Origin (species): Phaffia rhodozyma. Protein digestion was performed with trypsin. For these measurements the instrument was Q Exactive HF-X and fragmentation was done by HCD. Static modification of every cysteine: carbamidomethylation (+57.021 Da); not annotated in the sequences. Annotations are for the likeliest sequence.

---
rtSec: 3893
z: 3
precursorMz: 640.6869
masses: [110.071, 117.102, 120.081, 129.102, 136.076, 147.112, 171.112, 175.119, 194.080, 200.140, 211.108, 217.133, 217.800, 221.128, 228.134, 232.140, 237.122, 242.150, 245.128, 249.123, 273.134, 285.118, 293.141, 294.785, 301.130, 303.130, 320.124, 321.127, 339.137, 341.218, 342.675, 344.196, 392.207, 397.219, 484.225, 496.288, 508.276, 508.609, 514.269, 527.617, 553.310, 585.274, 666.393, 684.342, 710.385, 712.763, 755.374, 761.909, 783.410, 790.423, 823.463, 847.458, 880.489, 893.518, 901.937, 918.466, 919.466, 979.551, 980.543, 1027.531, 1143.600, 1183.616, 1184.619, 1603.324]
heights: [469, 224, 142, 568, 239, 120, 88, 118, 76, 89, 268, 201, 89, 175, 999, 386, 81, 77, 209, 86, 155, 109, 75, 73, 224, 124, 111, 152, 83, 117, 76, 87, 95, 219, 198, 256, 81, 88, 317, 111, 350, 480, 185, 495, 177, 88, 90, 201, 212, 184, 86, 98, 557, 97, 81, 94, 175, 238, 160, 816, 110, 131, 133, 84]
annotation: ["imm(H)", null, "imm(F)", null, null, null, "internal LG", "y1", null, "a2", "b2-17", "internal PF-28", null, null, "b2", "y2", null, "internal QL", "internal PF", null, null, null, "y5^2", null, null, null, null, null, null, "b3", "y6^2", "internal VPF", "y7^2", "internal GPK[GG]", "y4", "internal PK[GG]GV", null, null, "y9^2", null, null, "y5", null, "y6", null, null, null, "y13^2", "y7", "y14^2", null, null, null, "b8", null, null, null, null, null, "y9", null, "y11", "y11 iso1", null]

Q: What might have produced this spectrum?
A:
#1 VQLGPK[GG]GVPFVVTHDGR 99%